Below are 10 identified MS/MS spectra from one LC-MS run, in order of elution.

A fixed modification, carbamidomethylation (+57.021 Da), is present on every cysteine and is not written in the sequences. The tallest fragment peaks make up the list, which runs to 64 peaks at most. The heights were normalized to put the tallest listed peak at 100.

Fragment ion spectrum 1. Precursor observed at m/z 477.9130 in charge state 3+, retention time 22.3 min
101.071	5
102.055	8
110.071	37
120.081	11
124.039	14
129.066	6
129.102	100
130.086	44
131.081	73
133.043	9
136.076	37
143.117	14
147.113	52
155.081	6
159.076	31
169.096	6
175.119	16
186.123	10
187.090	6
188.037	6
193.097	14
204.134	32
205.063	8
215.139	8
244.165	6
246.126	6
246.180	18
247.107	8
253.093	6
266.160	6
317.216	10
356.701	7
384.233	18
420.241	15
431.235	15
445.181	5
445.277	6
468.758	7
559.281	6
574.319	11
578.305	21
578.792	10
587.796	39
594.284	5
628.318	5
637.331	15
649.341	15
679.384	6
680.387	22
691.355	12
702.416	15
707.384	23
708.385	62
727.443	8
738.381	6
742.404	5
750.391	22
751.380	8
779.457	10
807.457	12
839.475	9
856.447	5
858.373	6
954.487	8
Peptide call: SAVGYDHKEQLGK, 99%
Elemental formula: C62H98N18O21
Bond coverage: 10 of 12
Source protein: CTTN (MEDL_12100, A0A8S3QNT9)
Measured neutral mass: 1430.717 Da
Peak identities:
101.071	5	immonium Q
102.055	8	immonium E
110.071	37	immonium H
120.081	11	n/a
124.039	14	n/a
129.066	6	n/a
129.102	100	y1-H2O
130.086	44	y1-NH3
131.081	73	a2
133.043	9	n/a
136.076	37	immonium Y
143.117	14	n/a
147.113	52	y1
155.081	6	n/a
159.076	31	b2
169.096	6	n/a
175.119	16	n/a
186.123	10	y2-H2O
187.090	6	n/a
188.037	6	n/a
193.097	14	n/a
204.134	32	y2
205.063	8	n/a
215.139	8	n/a
244.165	6	n/a
246.126	6	n/a
246.180	18	n/a
247.107	8	n/a
253.093	6	int DH
266.160	6	int HK
317.216	10	y3
356.701	7	n/a
384.233	18	n/a
420.241	15	y7^2+
431.235	15	n/a
445.181	5	n/a
445.277	6	y4
468.758	7	n/a
559.281	6	y9^2+
574.319	11	y5
578.305	21	n/a
578.792	10	y10-H2O^2+
587.796	39	y10^2+
594.284	5	n/a
628.318	5	n/a
637.331	15	y11^2+
649.341	15	n/a
679.384	6	n/a
680.387	22	n/a
691.355	12	n/a
702.416	15	y6
707.384	23	n/a
708.385	62	n/a
727.443	8	n/a
738.381	6	n/a
742.404	5	n/a
750.391	22	n/a
751.380	8	n/a
779.457	10	n/a
807.457	12	n/a
839.475	9	y7
856.447	5	n/a
858.373	6	n/a
954.487	8	n/a

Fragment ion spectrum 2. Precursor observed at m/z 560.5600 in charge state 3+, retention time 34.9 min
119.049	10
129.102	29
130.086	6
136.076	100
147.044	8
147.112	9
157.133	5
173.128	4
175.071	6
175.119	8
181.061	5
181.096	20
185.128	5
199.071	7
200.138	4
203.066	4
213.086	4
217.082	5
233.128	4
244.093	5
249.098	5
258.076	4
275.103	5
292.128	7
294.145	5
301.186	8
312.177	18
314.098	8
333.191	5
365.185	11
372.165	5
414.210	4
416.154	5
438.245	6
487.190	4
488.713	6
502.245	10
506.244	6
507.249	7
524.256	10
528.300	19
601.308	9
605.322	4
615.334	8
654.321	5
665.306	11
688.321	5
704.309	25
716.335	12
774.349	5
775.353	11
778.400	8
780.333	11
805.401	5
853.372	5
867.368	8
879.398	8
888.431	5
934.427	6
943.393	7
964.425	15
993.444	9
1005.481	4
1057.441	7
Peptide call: YQDSENYDYHAM(+15.99)K, 99%
Elemental formula: C72H98N18O27S
Bond coverage: 9 of 12
Source protein: Uncharacterized protein (MEDL_40995, A0A8S3T8K3)
Measured neutral mass: 1678.658 Da
Peak identities:
119.049	10	n/a
129.102	29	y1-H2O
130.086	6	y1-NH3
136.076	100	immonium Y
147.044	8	n/a
147.112	9	y1
157.133	5	n/a
173.128	4	n/a
175.071	6	n/a
175.119	8	n/a
181.061	5	n/a
181.096	20	n/a
185.128	5	n/a
199.071	7	n/a
200.138	4	n/a
203.066	4	n/a
213.086	4	n/a
217.082	5	n/a
233.128	4	n/a
244.093	5	n/a
249.098	5	n/a
258.076	4	n/a
275.103	5	b2-NH3
292.128	7	b2
294.145	5	y2
301.186	8	y3-CH4SO
312.177	18	n/a
314.098	8	n/a
333.191	5	n/a
365.185	11	y3
372.165	5	int YHA
414.210	4	n/a
416.154	5	int DYH
438.245	6	y4-CH4SO
487.190	4	int DYHA
488.713	6	n/a
502.245	10	y4
506.244	6	n/a
507.249	7	n/a
524.256	10	n/a
528.300	19	n/a
601.308	9	y5-CH4SO
605.322	4	n/a
615.334	8	n/a
654.321	5	n/a
665.306	11	y5
688.321	5	n/a
704.309	25	n/a
716.335	12	y6-CH4SO
774.349	5	n/a
775.353	11	n/a
778.400	8	n/a
780.333	11	y6
805.401	5	n/a
853.372	5	n/a
867.368	8	n/a
879.398	8	y7-CH4SO
888.431	5	n/a
934.427	6	n/a
943.393	7	y7
964.425	15	n/a
993.444	9	y8-CH4SO
1005.481	4	n/a
1057.441	7	y8

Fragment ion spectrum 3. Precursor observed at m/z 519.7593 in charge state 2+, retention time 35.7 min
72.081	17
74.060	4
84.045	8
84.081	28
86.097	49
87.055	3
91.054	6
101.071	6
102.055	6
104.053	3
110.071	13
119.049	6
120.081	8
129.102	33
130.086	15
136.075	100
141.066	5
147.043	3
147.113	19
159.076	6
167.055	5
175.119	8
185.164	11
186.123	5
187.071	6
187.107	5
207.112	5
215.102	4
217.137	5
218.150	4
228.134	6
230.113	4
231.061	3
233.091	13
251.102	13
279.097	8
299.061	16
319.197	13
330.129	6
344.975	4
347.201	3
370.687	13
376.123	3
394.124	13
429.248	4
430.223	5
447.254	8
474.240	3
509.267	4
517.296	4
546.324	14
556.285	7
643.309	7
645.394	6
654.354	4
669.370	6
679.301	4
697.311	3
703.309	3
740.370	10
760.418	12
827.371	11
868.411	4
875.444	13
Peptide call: YDDVVQTAK, 99%
Elemental formula: C45H71N11O17
Bond coverage: 8 of 8
Source protein: Methyltransferase FkbM domain-containing protein (MEDL_46342, A0A8S3TIX9)
Measured neutral mass: 1037.504 Da
Peak identities:
72.081	17	immonium V
74.060	4	immonium T
84.045	8	immonium Q-NH3
84.081	28	immonium K-NH3
86.097	49	n/a
87.055	3	n/a
91.054	6	n/a
101.071	6	immonium Q
102.055	6	n/a
104.053	3	n/a
110.071	13	n/a
119.049	6	n/a
120.081	8	n/a
129.102	33	y1-H2O
130.086	15	y1-NH3
136.075	100	immonium Y
141.066	5	n/a
147.043	3	n/a
147.113	19	y1
159.076	6	n/a
167.055	5	n/a
175.119	8	n/a
185.164	11	n/a
186.123	5	n/a
187.071	6	n/a
187.107	5	int DV-CO
207.112	5	n/a
215.102	4	int DV
217.137	5	n/a
218.150	4	y2
228.134	6	int VQ
230.113	4	int QT
231.061	3	int DD
233.091	13	n/a
251.102	13	a2
279.097	8	b2
299.061	16	n/a
319.197	13	y3
330.129	6	int DDV
344.975	4	n/a
347.201	3	n/a
370.687	13	n/a
376.123	3	n/a
394.124	13	b3
429.248	4	y4-H2O
430.223	5	n/a
447.254	8	y4
474.240	3	n/a
509.267	4	n/a
517.296	4	n/a
546.324	14	y5
556.285	7	n/a
643.309	7	n/a
645.394	6	y6
654.354	4	n/a
669.370	6	n/a
679.301	4	n/a
697.311	3	n/a
703.309	3	n/a
740.370	10	n/a
760.418	12	y7
827.371	11	n/a
868.411	4	n/a
875.444	13	y8

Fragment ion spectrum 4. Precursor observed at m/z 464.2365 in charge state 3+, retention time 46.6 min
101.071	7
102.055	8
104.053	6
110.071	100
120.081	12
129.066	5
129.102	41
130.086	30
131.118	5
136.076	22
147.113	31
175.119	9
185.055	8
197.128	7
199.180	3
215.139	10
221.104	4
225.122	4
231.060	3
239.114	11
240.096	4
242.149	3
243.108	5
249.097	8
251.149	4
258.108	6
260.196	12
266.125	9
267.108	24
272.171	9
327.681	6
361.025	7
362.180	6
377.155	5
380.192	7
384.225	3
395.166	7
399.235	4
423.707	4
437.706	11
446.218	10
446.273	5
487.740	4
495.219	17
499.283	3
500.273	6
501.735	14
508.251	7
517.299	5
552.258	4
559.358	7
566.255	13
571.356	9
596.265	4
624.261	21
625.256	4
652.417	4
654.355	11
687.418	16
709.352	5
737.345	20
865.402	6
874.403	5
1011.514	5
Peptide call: HEIDELHQEIK, 99%
Elemental formula: C60H95N17O21
Bond coverage: 9 of 10
Source protein: EP protein (Q6UQ16)
Measured neutral mass: 1389.688 Da
Peak identities:
101.071	7	immonium Q
102.055	8	immonium E
104.053	6	n/a
110.071	100	immonium H
120.081	12	n/a
129.066	5	n/a
129.102	41	y1-H2O
130.086	30	y1-NH3
131.118	5	n/a
136.076	22	n/a
147.113	31	y1
175.119	9	n/a
185.055	8	n/a
197.128	7	n/a
199.180	3	n/a
215.139	10	n/a
221.104	4	n/a
225.122	4	n/a
231.060	3	n/a
239.114	11	a2
240.096	4	int QE-H2O
242.149	3	n/a
243.108	5	n/a
249.097	8	b2-H2O
251.149	4	int LH
258.108	6	int QE
260.196	12	y2
266.125	9	int HQ
267.108	24	b2
272.171	9	n/a
327.681	6	y5^2+
361.025	7	n/a
362.180	6	b3-H2O
377.155	5	int HQE-H2O
380.192	7	b3
384.225	3	y6^2+
395.166	7	int HQE
399.235	4	n/a
423.707	4	n/a
437.706	11	b7^2+
446.218	10	n/a
446.273	5	n/a
487.740	4	n/a
495.219	17	b4
499.283	3	y4-H2O
500.273	6	y4-NH3
501.735	14	b8^2+
508.251	7	int ELHQ
517.299	5	y4
552.258	4	n/a
559.358	7	n/a
566.255	13	b9^2+
571.356	9	n/a
596.265	4	a5
624.261	21	b5
625.256	4	n/a
652.417	4	n/a
654.355	11	y5
687.418	16	n/a
709.352	5	a6
737.345	20	b6
865.402	6	n/a
874.403	5	b7
1011.514	5	y8

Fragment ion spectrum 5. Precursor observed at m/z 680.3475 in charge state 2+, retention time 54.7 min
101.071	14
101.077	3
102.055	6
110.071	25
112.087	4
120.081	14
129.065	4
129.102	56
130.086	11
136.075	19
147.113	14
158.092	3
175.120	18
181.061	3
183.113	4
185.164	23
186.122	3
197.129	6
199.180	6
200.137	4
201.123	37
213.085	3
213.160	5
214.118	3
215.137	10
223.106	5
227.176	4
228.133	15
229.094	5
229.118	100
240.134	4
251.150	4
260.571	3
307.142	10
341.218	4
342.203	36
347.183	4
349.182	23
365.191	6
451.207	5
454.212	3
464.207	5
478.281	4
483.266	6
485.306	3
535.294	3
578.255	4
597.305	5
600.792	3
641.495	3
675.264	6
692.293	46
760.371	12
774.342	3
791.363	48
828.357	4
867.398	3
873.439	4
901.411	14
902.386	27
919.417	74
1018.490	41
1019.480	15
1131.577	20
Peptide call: VELVQVNNDSSR, 99%
Elemental formula: C55H94N18O22
Bond coverage: 9 of 11
Source protein: cGMP-dependent protein kinase (MEDL_14215, A0A8S3QXK2)
Measured neutral mass: 1358.680 Da
Peak identities:
101.071	14	immonium Q
101.077	3	n/a
102.055	6	immonium E
110.071	25	n/a
112.087	4	immonium R-NH3
120.081	14	n/a
129.065	4	n/a
129.102	56	n/a
130.086	11	n/a
136.075	19	n/a
147.113	14	n/a
158.092	3	y1-NH3
175.120	18	y1
181.061	3	n/a
183.113	4	n/a
185.164	23	int LV-CO
186.122	3	int VN-CO
197.129	6	n/a
199.180	6	n/a
200.137	4	int VQ-CO
201.123	37	a2
213.085	3	n/a
213.160	5	int LV
214.118	3	int VN
215.137	10	n/a
223.106	5	n/a
227.176	4	n/a
228.133	15	int VQ
229.094	5	int NN
229.118	100	b2
240.134	4	n/a
251.150	4	n/a
260.571	3	n/a
307.142	10	n/a
341.218	4	int LVQ
342.203	36	b3
347.183	4	n/a
349.182	23	y3
365.191	6	n/a
451.207	5	y8-H2O^2+
454.212	3	n/a
464.207	5	y4
478.281	4	n/a
483.266	6	n/a
485.306	3	n/a
535.294	3	n/a
578.255	4	y5
597.305	5	n/a
600.792	3	n/a
641.495	3	n/a
675.264	6	y6-NH3
692.293	46	y6
760.371	12	n/a
774.342	3	y7-NH3
791.363	48	y7
828.357	4	n/a
867.398	3	n/a
873.439	4	n/a
901.411	14	y8-H2O
902.386	27	y8-NH3
919.417	74	y8
1018.490	41	y9
1019.480	15	n/a
1131.577	20	y10

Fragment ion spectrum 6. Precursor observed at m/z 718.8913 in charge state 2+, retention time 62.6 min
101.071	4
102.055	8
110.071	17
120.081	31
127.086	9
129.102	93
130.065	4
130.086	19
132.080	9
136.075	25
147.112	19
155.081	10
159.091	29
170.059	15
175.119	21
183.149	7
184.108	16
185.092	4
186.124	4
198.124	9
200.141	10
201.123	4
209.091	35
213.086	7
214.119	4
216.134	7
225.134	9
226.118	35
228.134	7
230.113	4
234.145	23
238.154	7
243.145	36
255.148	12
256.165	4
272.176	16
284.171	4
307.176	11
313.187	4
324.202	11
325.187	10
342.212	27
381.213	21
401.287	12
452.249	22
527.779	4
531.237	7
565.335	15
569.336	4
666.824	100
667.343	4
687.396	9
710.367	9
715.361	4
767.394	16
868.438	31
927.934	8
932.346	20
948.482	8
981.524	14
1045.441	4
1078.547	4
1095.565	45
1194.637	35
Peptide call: NKVNLTSDIAFSK, 99%
Elemental formula: C63H105N17O21
Bond coverage: 10 of 12
Source protein: Large ribosomal subunit protein eL22 (MEDL_2875, A0A8S3PTP6)
Measured neutral mass: 1435.768 Da
Peak identities:
101.071	4	n/a
102.055	8	n/a
110.071	17	n/a
120.081	31	immonium F
127.086	9	n/a
129.102	93	y1-H2O
130.065	4	n/a
130.086	19	y1-NH3
132.080	9	n/a
136.075	25	n/a
147.112	19	y1
155.081	10	n/a
159.091	29	n/a
170.059	15	n/a
175.119	21	n/a
183.149	7	n/a
184.108	16	n/a
185.092	4	n/a
186.124	4	int VN-CO
198.124	9	n/a
200.141	10	int NL-CO
201.123	4	n/a
209.091	35	n/a
213.086	7	n/a
214.119	4	int VN
216.134	7	y2-H2O
225.134	9	b2-H2O
226.118	35	b2-NH3
228.134	7	int NL
230.113	4	n/a
234.145	23	y2
238.154	7	n/a
243.145	36	b2
255.148	12	n/a
256.165	4	n/a
272.176	16	n/a
284.171	4	n/a
307.176	11	n/a
313.187	4	n/a
324.202	11	b3-H2O
325.187	10	b3-NH3
342.212	27	b3
381.213	21	y3
401.287	12	n/a
452.249	22	y4
527.779	4	n/a
531.237	7	n/a
565.335	15	y5
569.336	4	b5
666.824	100	n/a
667.343	4	n/a
687.396	9	n/a
710.367	9	n/a
715.361	4	n/a
767.394	16	y7
868.438	31	y8
927.934	8	n/a
932.346	20	n/a
948.482	8	n/a
981.524	14	y9
1045.441	4	n/a
1078.547	4	y10-NH3
1095.565	45	y10
1194.637	35	y11

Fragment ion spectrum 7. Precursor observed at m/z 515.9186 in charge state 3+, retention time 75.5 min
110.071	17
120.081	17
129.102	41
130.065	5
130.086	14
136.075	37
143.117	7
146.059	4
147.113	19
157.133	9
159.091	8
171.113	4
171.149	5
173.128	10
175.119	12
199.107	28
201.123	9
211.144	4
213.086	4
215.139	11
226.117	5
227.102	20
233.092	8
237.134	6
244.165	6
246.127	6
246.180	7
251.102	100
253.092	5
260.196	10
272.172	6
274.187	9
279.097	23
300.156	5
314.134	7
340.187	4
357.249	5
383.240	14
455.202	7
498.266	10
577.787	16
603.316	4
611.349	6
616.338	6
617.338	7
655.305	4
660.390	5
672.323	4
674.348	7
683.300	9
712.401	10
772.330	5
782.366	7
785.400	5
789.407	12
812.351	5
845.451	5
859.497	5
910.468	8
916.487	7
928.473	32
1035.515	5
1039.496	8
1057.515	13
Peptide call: DYLPESETLDHVK, 99%
Elemental formula: C68H104N16O25
Bond coverage: 10 of 12
Source protein: Uncharacterized protein (MEDL_40719, A0A8S3T8K9)
Measured neutral mass: 1544.734 Da
Peak identities:
110.071	17	immonium H
120.081	17	n/a
129.102	41	y1-H2O
130.065	5	n/a
130.086	14	y1-NH3
136.075	37	immonium Y
143.117	7	n/a
146.059	4	n/a
147.113	19	y1
157.133	9	n/a
159.091	8	n/a
171.113	4	n/a
171.149	5	n/a
173.128	10	n/a
175.119	12	n/a
199.107	28	int PE-CO
201.123	9	n/a
211.144	4	int LP
213.086	4	n/a
215.139	11	int TL
226.117	5	n/a
227.102	20	int PE
233.092	8	n/a
237.134	6	int HV
244.165	6	n/a
246.127	6	n/a
246.180	7	y2
251.102	100	a2
253.092	5	int DH
260.196	10	n/a
272.172	6	n/a
274.187	9	n/a
279.097	23	b2
300.156	5	n/a
314.134	7	int PES
340.187	4	int LPE
357.249	5	n/a
383.240	14	y3
455.202	7	n/a
498.266	10	y4
577.787	16	y10^2+
603.316	4	n/a
611.349	6	y5
616.338	6	n/a
617.338	7	n/a
655.305	4	n/a
660.390	5	n/a
672.323	4	n/a
674.348	7	n/a
683.300	9	n/a
712.401	10	y6
772.330	5	n/a
782.366	7	n/a
785.400	5	n/a
789.407	12	n/a
812.351	5	n/a
845.451	5	n/a
859.497	5	n/a
910.468	8	y8-H2O
916.487	7	n/a
928.473	32	y8
1035.515	5	n/a
1039.496	8	y9-H2O
1057.515	13	y9

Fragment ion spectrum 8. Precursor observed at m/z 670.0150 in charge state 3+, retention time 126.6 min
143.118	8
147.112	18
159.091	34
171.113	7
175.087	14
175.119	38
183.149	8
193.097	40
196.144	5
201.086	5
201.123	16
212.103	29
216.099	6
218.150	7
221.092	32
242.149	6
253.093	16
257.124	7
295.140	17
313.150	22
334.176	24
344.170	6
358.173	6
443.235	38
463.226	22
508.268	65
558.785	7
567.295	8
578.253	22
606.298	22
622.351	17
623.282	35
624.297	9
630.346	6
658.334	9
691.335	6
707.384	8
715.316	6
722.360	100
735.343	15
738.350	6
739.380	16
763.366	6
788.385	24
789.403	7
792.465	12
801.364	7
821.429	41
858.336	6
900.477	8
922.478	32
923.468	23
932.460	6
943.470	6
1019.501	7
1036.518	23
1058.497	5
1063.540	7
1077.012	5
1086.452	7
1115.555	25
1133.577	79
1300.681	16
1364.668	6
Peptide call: GYIATQGALPNTVVDFWR, 99%
Elemental formula: C93H138N24O26
Bond coverage: 10 of 17
Source protein: Tyrosine-protein phosphatase non-receptor type (MEDL_4107, A0A8S3PZ24)
Measured neutral mass: 2007.023 Da
Peak identities:
143.118	8	n/a
147.112	18	n/a
159.091	34	immonium W
171.113	7	n/a
175.087	14	n/a
175.119	38	y1
183.149	8	n/a
193.097	40	a2
196.144	5	n/a
201.086	5	n/a
201.123	16	int TV
212.103	29	int PN
216.099	6	int NT
218.150	7	n/a
221.092	32	b2
242.149	6	int GAL
253.093	16	n/a
257.124	7	int QGA
295.140	17	int PNT-H2O
313.150	22	int PNT
334.176	24	b3
344.170	6	y2-NH3
358.173	6	int ATQG
443.235	38	n/a
463.226	22	n/a
508.268	65	y3
558.785	7	n/a
567.295	8	y9^2+
578.253	22	n/a
606.298	22	n/a
622.351	17	n/a
623.282	35	n/a
624.297	9	n/a
630.346	6	n/a
658.334	9	n/a
691.335	6	b7
707.384	8	n/a
715.316	6	n/a
722.360	100	y5
735.343	15	n/a
738.350	6	n/a
739.380	16	n/a
763.366	6	n/a
788.385	24	n/a
789.403	7	n/a
792.465	12	n/a
801.364	7	n/a
821.429	41	y6
858.336	6	n/a
900.477	8	n/a
922.478	32	y7
923.468	23	n/a
932.460	6	n/a
943.470	6	n/a
1019.501	7	y8-NH3
1036.518	23	y8
1058.497	5	n/a
1063.540	7	n/a
1077.012	5	n/a
1086.452	7	n/a
1115.555	25	y9-H2O
1133.577	79	y9
1300.681	16	n/a
1364.668	6	n/a

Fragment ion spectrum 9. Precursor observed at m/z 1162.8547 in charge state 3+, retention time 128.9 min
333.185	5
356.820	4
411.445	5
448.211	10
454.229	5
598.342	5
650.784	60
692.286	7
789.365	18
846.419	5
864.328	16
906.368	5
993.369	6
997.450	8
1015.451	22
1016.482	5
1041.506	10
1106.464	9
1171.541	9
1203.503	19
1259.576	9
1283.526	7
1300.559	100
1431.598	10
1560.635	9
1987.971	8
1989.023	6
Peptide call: LGLGIDEEDVPVEQTTTEEMPPLEGDEDDASR, 90%
Elemental formula: C144H228N36O62S
Bond coverage: 11 of 31
Source protein: HSP90A (MEDL_57432, A0A8S3UNI6)
Measured neutral mass: 3485.542 Da
Peak identities:
333.185	5	y3
356.820	4	n/a
411.445	5	n/a
448.211	10	y4
454.229	5	int PVEQ
598.342	5	n/a
650.784	60	y12^2+
692.286	7	y6
789.365	18	n/a
846.419	5	n/a
864.328	16	y8
906.368	5	n/a
993.369	6	y9
997.450	8	n/a
1015.451	22	n/a
1016.482	5	n/a
1041.506	10	b10
1106.464	9	y10
1171.541	9	n/a
1203.503	19	y11
1259.576	9	n/a
1283.526	7	y12-NH3
1300.559	100	y12
1431.598	10	y13
1560.635	9	y14
1987.971	8	n/a
1989.023	6	n/a

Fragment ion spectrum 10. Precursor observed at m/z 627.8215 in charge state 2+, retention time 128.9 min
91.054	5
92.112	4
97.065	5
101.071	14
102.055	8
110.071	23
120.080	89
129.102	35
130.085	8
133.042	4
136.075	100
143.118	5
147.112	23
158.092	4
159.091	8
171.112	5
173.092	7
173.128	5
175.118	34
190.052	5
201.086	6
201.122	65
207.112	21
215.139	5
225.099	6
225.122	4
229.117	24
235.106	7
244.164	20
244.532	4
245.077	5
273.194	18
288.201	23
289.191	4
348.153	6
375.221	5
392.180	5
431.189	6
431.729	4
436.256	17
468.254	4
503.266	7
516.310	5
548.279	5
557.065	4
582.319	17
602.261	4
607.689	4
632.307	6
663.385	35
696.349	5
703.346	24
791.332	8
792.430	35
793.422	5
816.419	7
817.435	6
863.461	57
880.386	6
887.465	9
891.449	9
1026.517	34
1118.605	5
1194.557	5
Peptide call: DLYAEFVELR, 99%
Elemental formula: C58H87N13O18
Bond coverage: 7 of 9
Source protein: Angiotensin-converting enzyme (MEDL_47279, A0A8S3TLU2)
Measured neutral mass: 1253.628 Da
Peak identities:
91.054	5	n/a
92.112	4	n/a
97.065	5	n/a
101.071	14	n/a
102.055	8	immonium E
110.071	23	n/a
120.080	89	immonium F
129.102	35	n/a
130.085	8	n/a
133.042	4	n/a
136.075	100	immonium Y
143.118	5	n/a
147.112	23	n/a
158.092	4	y1-NH3
159.091	8	n/a
171.112	5	n/a
173.092	7	int AE-CO
173.128	5	n/a
175.118	34	y1
190.052	5	n/a
201.086	6	int AE
201.122	65	a2
207.112	21	int YA-CO
215.139	5	n/a
225.099	6	n/a
225.122	4	n/a
229.117	24	b2
235.106	7	int YA
244.164	20	n/a
244.532	4	n/a
245.077	5	n/a
273.194	18	n/a
288.201	23	y2
289.191	4	n/a
348.153	6	int AEF
375.221	5	n/a
392.180	5	b3
431.189	6	n/a
431.729	4	n/a
436.256	17	n/a
468.254	4	n/a
503.266	7	n/a
516.310	5	y4
548.279	5	n/a
557.065	4	n/a
582.319	17	n/a
602.261	4	n/a
607.689	4	n/a
632.307	6	n/a
663.385	35	y5
696.349	5	n/a
703.346	24	n/a
791.332	8	n/a
792.430	35	y6
793.422	5	n/a
816.419	7	n/a
817.435	6	n/a
863.461	57	y7
880.386	6	n/a
887.465	9	n/a
891.449	9	n/a
1026.517	34	y8
1118.605	5	n/a
1194.557	5	n/a

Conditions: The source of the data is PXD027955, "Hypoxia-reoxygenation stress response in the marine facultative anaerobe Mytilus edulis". Species: Mytilus edulis. Sample conditions: material: digestive gland mitochondria; extract: phosphoprotein enrichment; treatment: hypoxia-reoxygenation (10 min anoxia, 15 min reoxygenation). Protein cleavage by trypsin. Instrument for these spectra: Q Exactive.